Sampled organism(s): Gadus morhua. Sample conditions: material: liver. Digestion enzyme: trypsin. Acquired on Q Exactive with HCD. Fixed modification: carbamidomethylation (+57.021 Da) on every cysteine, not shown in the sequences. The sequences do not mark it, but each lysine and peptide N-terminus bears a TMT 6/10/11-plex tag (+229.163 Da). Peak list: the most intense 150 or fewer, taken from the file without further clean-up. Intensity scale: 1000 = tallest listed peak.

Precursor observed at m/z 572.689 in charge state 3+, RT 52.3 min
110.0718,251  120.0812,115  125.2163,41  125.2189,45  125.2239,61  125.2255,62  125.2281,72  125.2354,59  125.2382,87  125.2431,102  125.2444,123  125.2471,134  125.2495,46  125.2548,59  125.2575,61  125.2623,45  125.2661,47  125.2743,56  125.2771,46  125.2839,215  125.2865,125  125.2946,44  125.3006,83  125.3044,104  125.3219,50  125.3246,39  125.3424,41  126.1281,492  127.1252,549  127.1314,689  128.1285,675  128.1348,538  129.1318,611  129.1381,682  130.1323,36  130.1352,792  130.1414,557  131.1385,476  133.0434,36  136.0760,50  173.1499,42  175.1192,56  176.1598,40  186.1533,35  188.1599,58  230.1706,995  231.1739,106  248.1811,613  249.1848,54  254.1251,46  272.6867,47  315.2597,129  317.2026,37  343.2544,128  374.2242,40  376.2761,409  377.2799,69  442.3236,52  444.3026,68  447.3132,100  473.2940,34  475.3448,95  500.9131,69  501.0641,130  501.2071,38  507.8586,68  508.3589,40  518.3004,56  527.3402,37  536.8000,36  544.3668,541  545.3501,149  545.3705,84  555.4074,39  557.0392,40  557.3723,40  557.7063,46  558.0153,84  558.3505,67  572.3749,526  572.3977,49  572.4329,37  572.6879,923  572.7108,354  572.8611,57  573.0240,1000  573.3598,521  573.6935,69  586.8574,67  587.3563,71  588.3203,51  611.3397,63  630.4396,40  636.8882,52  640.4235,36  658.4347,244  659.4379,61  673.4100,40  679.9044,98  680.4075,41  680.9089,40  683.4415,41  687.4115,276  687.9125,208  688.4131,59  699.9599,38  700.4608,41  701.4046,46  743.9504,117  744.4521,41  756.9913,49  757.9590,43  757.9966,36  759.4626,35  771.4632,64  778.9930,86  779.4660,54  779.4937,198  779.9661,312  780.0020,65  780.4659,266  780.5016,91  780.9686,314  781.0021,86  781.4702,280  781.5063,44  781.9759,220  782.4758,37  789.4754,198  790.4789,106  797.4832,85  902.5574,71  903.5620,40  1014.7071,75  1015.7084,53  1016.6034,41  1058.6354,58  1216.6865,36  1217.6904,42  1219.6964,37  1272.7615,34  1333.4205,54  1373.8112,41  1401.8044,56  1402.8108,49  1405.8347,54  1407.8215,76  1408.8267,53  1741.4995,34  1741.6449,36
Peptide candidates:
  ITTIMLNRPAK, 90%
Formula: C71[13C]8H140N18[15N]2O19S
Explained intensity: 61%
Cleavages seen: 10 of 10
Protein: Enoyl-CoA delta isomerase 2 (eci2, A0A8C5F871)
Precursor neutral mass: 1715.045 Da
Stretches of unproven order: none
Peaks accounted for: 376.2761 y1 +K; 447.3132 y2 +A; 544.3668 y3 +P; 272.6867 y3^2+; 700.4608 y4 +R; 1058.6354 y7 +MLN; 1272.7615 y9 +TI; 636.8882 y9^2+; 1373.8112 y10 +T; 687.4115 y10^2+; 343.2544 b1 +I; 444.3026 b2 +T; 545.3501 b3 +T; 658.4347 b4 +I; 789.4754 b5 +M; 902.5574 b6 +L; 1016.6034 b7 +N; 586.8574 b8^2+ +R; 683.4415 y4-NH3; 797.4832 y5-NH3; 527.3402 b3-H2O; 640.4235 b4-H2O; 771.4632 b5-H2O; 315.2597 a1; 630.4396 a4; 572.6879 prec^3+; 230.1706 tag ion; 126.1281 reporter; 127.1252 reporter; 127.1314 reporter; 128.1285 reporter; 128.1348 reporter; 129.1318 reporter; 129.1381 reporter; 130.1323 reporter; 130.1352 reporter; 130.1414 reporter; 131.1385 reporter; 231.1739 tag ion isotope; 377.2799 y1 isotope; 545.3705 y3 isotope; 573.0240 prec^3+ isotope; 573.3598 prec^3+ 2nd isotope; 573.6935 prec^3+ 3rd isotope; 587.3563 b8^2+ isotope; 659.4379 b4 isotope; 687.9125 y10^2+ isotope; 688.4131 y10^2+ 2nd isotope; 790.4789 b5 isotope; 903.5620 b6 isotope